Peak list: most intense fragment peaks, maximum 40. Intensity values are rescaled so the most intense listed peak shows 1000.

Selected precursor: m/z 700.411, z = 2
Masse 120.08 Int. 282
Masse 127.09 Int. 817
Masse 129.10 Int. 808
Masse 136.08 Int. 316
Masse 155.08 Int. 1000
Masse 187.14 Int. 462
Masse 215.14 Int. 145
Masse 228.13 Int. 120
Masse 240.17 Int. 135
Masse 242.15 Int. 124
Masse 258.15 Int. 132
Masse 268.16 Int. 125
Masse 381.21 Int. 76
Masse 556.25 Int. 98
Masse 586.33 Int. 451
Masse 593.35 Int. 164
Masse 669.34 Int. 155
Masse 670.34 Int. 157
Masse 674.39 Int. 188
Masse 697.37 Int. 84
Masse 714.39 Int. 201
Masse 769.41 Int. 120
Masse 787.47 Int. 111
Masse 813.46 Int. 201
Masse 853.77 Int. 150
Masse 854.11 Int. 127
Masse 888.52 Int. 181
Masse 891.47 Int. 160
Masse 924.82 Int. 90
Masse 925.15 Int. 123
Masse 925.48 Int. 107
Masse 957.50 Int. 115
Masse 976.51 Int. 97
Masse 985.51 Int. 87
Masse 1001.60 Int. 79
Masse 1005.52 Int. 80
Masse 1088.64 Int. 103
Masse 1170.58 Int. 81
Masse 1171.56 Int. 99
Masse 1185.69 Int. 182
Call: TIPSLTLTSTPLR
ID confidence: 0.99
Mods: none
Chemical formula: C62H110N16O20
Monoisotopic mass: 1398.8082 Da
Neutral mass: 1398.807 Da
Stretches of unproven order: T1-I2, T8-R13
Labelled peaks: 674.39 [y6], 787.47 [y7], 888.52 [y8], 1001.60 [y9], 1088.64 [y10], 1185.69 [y11], 593.35 [y11++], 215.14 [b2], 381.21 [b4-H2O], 187.14 [a2]

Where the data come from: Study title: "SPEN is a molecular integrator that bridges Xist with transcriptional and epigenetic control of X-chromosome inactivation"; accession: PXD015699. Organism(s): Mus musculus. The sample: material: nuclear extract; extract: GFP-trap immunoprecipitate. The peptides come from proteins digested with trypsin. Recorded with HCD fragmentation (instrument: Q Exactive HF-X).